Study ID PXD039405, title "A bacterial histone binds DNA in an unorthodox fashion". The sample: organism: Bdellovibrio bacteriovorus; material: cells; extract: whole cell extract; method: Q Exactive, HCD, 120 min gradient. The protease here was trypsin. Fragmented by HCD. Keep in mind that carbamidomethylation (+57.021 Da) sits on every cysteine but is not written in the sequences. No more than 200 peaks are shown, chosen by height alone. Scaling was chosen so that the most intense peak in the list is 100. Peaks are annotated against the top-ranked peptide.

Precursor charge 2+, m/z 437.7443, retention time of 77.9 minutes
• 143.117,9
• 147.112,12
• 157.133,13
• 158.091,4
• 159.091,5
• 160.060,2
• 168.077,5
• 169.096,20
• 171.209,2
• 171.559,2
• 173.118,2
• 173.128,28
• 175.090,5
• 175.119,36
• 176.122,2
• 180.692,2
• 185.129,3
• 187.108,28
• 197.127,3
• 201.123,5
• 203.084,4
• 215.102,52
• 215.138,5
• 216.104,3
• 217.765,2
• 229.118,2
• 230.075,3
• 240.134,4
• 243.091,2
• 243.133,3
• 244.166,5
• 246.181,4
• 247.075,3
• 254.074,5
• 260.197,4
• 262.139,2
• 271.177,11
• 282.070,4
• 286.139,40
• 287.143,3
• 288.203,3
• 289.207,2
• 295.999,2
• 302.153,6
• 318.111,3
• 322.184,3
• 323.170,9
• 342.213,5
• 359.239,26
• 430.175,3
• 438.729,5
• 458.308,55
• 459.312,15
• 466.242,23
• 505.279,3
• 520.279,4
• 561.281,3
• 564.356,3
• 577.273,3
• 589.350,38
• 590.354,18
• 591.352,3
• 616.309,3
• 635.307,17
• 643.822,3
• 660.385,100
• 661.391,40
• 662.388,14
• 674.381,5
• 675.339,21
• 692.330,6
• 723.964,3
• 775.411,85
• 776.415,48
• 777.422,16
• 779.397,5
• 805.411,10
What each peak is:
m/z 175.119: y(1) +R
m/z 288.203: y(2) +L
m/z 359.239: y(3) +A
m/z 458.308: y(4) +V
m/z 589.350: y(5) +M
m/z 660.385: y(6) +A
m/z 775.411: y(7) +D
m/z 215.102: b(2) +VD
m/z 286.139: b(3) +A
m/z 158.091: y(1)-17
m/z 271.177: y(2)-17
m/z 342.213: y(3)-17
m/z 322.184: y(6)-17^2
m/z 187.108: a(2)
m/z 157.133: int AL-28
m/z 175.090: int AM-28
m/z 185.129: int AL
m/z 203.084: int AM
m/z 302.153: int AMV
m/z 318.111: int DAM
m/z 176.122: y(1) 13C
m/z 216.104: b(2) 13C
m/z 287.143: b(3) 13C
m/z 459.312: y(4) 13C
m/z 590.354: y(5) 13C
m/z 591.352: y(5) 13C2
m/z 661.391: y(6) 13C
m/z 662.388: y(6) 13C2
m/z 776.415: y(7) 13C
m/z 777.422: y(7) 13C2
Call: VDAMVALR
Assignment confidence: 99%
Runners-up: -
Chemical formula: C37H67N11O11S | Calculated monoisotopic mass: 873.4742 Da | Error: -0.2 ppm | Bond coverage: 7 of 7 | Protein match: Dihydrolipoamide acetyltransferase component of pyruvate dehydrogenase complex (B9G79_14600, A0A1Z3NB79) | Protein positions: 349-356 | Taxon: Bdellovibrio bacteriovorus | Measured neutral mass: 873.474 Da | Residues the ladder does not order: none